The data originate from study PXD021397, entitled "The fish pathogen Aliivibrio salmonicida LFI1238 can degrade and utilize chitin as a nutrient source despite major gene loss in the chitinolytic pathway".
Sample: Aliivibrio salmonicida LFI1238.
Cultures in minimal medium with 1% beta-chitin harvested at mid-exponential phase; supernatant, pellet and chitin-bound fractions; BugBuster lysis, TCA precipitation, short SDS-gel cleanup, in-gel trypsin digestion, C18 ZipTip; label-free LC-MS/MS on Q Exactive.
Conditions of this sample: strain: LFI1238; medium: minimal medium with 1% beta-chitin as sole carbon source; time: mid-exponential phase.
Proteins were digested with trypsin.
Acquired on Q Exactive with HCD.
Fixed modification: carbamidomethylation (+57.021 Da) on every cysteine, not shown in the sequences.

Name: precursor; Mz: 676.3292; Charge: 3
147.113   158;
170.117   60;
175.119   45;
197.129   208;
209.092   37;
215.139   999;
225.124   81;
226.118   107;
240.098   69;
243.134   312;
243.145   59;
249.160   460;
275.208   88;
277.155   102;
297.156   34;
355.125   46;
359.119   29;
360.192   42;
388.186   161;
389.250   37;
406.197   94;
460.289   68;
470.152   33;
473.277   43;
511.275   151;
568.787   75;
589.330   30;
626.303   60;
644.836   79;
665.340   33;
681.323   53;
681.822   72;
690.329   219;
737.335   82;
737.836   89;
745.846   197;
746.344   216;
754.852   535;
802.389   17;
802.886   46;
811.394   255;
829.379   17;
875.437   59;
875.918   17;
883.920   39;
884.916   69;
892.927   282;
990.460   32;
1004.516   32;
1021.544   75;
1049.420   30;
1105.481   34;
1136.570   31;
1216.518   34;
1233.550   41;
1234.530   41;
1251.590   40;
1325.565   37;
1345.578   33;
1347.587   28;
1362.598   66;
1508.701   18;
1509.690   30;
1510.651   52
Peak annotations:
147.113	y1
215.139	a2
225.124	b2-H2O
243.134	b2
243.145	internal-NK
249.160	internal-IY-CO
275.208	y2
277.155	internal-IY
359.119	internal-QDD
388.186	b3-H2O
389.250	y3
406.197	b3
460.289	y4
511.275	y8 2+
568.787	y9 2+
589.330	y5
626.303	y10 2+
681.323	y11-H2O 2+
681.822	y11-NH3 2+
690.329	y11 2+
745.846	y12-H2O 2+
746.344	y12-NH3 2+
754.852	y12 2+
802.389	y13-H2O 2+
802.886	y13-NH3 2+
811.394	y13 2+
883.920	y14-H2O 2+
892.927	y14 2+
1004.516	y8-NH3
1021.544	y8
1136.570	y9
1251.590	y10
1508.701	y12
Plausible peptides: {"EIYIEQDDFREEANKK": 0.99}
Formula: C88H135N23O32
Mass error: +0.7 ppm
Intensity explained: 76%
Cleavages seen: 12 of 15
Observed mass: 2025.966 Da